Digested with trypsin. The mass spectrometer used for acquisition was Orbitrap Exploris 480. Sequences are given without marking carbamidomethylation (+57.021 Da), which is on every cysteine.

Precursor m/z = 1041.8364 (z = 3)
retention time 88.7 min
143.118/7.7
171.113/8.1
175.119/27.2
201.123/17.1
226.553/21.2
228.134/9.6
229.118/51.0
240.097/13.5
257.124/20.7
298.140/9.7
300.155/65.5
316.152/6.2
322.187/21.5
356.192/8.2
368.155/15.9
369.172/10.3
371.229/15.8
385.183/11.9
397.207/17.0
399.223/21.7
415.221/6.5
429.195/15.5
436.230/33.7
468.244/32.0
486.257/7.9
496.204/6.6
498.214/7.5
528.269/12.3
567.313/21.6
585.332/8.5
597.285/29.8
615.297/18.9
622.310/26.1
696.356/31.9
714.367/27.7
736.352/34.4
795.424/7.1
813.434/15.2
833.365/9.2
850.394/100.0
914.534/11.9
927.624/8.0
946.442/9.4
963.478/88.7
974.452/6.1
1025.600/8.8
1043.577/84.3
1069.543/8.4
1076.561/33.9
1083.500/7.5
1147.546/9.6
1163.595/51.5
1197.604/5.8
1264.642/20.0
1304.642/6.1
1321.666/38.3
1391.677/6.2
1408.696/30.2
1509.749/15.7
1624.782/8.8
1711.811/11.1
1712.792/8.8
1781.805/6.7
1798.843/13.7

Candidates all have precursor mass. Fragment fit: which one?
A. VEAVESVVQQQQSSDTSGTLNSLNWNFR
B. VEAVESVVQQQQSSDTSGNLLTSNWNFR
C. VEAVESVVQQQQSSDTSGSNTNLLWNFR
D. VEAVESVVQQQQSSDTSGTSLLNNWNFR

Best fit: D
b and y ions with a match: 22 for A, 21 for B, 20 for C and 25 for D.

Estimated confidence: very strong
Fragment matches: 850.394 -> y6+ | 963.478 -> y7+ | 300.155 -> b3+ | 1163.595 -> y9+ | 229.118 -> b2+ | 1321.666 -> y11+ | 736.352 -> y5+ | 1076.561 -> y8+ | 436.230 -> y3+ | 696.356 -> b7-H2O+ | 1408.696 -> y12+ | 597.285 -> b6-H2O+ | 714.367 -> b7+ | 175.119 -> y1+ | 622.310 -> y4+ | 399.223 -> b4+ | 322.187 -> y2+ | 257.124 -> internal QQ | 1264.642 -> y10+ | 615.297 -> b6+ | 201.123 -> a2+ | 371.229 -> a4+ | 1509.749 -> y13+ | 429.195 -> internal EAVE | 813.434 -> b8+ | 1798.843 -> y16+ | 528.269 -> b5+ | 385.183 -> internal QQQ | 1711.811 -> y15+ | 298.140 -> internal VES-H2O | 228.134 -> internal VQ | 833.365 -> y6-NH3+ | 1624.782 -> y14+ | 1069.543 -> b10+ | 356.192 -> internal VQQ | 171.113 -> internal AV | 143.118 -> internal AV-CO | 1083.500 -> y19-NH3++ | 795.424 -> b8-H2O+ | 1781.805 -> y16-NH3+ | 415.221 -> internal VESV | 316.152 -> internal VES | 1391.677 -> y12-NH3+ | 1304.642 -> y11-NH3+ | 1197.604 -> b11+